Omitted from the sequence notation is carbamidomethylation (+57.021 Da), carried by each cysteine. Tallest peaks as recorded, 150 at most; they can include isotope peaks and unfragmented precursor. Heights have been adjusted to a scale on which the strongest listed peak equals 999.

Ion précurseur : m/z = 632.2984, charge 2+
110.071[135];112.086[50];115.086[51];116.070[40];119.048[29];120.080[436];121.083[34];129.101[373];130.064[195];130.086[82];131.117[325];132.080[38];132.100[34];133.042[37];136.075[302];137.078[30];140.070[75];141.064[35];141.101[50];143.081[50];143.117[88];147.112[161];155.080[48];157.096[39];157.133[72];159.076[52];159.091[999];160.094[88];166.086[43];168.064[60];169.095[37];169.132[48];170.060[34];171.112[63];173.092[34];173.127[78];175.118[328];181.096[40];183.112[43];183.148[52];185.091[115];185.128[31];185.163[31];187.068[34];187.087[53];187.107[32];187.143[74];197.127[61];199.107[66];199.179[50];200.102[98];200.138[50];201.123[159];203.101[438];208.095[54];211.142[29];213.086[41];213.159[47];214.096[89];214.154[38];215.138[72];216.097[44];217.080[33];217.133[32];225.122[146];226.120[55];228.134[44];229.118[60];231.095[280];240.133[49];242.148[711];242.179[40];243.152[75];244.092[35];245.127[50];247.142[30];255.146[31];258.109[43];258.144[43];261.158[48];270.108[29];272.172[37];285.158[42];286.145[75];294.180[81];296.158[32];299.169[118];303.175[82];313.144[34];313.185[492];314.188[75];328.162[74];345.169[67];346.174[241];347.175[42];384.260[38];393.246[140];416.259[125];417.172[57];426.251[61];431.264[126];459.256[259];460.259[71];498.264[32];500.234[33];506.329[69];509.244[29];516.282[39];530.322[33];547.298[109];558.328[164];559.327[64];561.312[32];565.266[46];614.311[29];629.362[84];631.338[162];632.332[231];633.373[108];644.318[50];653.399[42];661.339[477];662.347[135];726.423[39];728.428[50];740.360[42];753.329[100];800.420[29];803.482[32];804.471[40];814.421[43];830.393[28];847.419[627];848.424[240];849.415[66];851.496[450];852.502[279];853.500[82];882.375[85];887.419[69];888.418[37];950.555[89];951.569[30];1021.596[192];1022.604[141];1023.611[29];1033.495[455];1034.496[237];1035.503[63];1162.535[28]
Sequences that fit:
  TEWWNMLQR | near certain, 99%
Elemental formula: C57H82N16O15S
Error: -3.5 ppm
Share of listed intensity explained: 31%
Backbone bonds with an ion: 8 of 8
Matched peaks:
ion	m/z
y1	175.118
y2	303.175
y3	416.259
y4	547.298
y5	661.339
y6	847.419
y7	1033.495
y8	1162.535
b2	231.095
b3	417.172
y2-NH3	286.145
y5-NH3	644.318
y6-NH3	830.393
b2-H2O	213.086
a2	203.101
immonium R-NH3	112.086
immonium W	159.091
immonium W M+1	160.094
y5 M+1	662.347
y6 M+1	848.424
y7 M+1	1034.496
y7 M+2	1035.503

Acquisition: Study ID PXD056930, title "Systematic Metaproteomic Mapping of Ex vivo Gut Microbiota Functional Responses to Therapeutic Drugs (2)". Sample conditions: organism: human gut metagenome; material: feces (ex vivo cultured gut microbiota). For digestion, trypsin was used. The fragmentation method was HCD, and the measurements were made on Orbitrap Exploris 480.